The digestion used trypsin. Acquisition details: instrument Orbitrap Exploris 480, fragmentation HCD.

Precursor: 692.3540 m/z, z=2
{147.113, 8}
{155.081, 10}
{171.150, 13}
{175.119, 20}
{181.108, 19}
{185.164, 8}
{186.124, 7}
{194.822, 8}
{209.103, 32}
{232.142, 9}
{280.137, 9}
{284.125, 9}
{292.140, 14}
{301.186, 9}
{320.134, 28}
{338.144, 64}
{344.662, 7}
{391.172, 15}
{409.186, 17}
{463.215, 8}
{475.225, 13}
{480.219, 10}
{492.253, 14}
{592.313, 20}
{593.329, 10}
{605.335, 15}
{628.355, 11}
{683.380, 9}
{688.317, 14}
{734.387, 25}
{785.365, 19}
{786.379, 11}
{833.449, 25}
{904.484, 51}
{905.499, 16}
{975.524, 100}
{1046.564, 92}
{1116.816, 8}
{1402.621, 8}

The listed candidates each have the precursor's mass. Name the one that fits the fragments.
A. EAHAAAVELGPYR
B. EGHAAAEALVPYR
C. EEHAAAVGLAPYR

Candidate A, EAHAAAVELGPYR.

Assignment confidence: 99%
Fragment ions:
- 155.08: int GP
- 175.12: y1
- 181.11: int AH-CO
- 209.10: int AH
- 280.14: int AHA
- 320.13: b3-H2O
- 338.14: b3
- 391.17: b4-H2O
- 409.19: b4
- 475.23: y4-NH3
- 480.22: b5
- 492.25: y4
- 592.31: y11++
- 605.34: y5
- 734.39: y6
- 833.45: y7
- 904.48: y8
- 975.52: y9
- 1046.56: y10